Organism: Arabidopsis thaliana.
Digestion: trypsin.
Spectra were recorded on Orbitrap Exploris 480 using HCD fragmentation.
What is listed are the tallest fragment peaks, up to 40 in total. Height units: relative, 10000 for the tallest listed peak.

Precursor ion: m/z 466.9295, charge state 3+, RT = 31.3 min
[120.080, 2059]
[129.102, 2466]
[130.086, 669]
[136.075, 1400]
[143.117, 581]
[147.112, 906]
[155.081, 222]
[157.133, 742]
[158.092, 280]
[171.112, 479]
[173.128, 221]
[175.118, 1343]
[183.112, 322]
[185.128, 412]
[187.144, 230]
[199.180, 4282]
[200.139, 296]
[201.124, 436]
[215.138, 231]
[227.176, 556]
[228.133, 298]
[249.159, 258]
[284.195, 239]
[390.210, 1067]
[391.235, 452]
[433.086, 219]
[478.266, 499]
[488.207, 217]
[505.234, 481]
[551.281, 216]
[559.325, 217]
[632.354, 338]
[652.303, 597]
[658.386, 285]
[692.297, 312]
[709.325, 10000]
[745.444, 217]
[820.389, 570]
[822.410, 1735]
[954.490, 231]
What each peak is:
ion	m/z
y1	147.11
y8	954.49
y9++	551.28
b2	185.13
y1-H2O	129.10
y1-NH3	130.09
a2	157.13
imm. F	120.08
Rank 1: LALFGHNKLEEK
Confidence: 90%
Mods: none | Theoretical neutral mass: 1397.7667 Da | Precursor mass error: -0.0 ppm | Cleavages seen: 4 of 11 | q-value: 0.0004 | Observed mass: 1397.767 Da | Stretches of unproven order: L1-A2, G5-E11